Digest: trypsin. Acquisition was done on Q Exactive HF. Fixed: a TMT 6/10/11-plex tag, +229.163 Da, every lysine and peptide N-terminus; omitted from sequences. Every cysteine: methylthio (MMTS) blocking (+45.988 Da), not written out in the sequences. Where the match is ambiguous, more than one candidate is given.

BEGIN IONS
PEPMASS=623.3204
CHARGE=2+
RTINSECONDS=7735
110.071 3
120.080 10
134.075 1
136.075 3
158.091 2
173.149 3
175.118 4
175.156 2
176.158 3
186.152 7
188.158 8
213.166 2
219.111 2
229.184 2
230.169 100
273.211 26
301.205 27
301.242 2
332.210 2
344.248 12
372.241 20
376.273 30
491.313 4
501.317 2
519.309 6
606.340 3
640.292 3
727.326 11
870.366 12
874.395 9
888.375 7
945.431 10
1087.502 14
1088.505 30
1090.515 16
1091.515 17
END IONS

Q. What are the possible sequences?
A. AAFSCDK
Certainty: 99%

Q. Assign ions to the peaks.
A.
ion	m/z
imm F	120.080
AF internal	219.111
cleaved tag	230.169
a1	273.211
b1	301.205
a2	344.248
b2	372.241
y1	376.273
a3	491.313
b3	519.309
b4	606.340
y3	640.292
y4	727.326
b6	870.366
y5	874.395
y6	945.431

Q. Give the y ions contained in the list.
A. y1, y3, y4, y5 and y6.

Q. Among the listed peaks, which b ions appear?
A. b1, b2, b3, b4 and b6.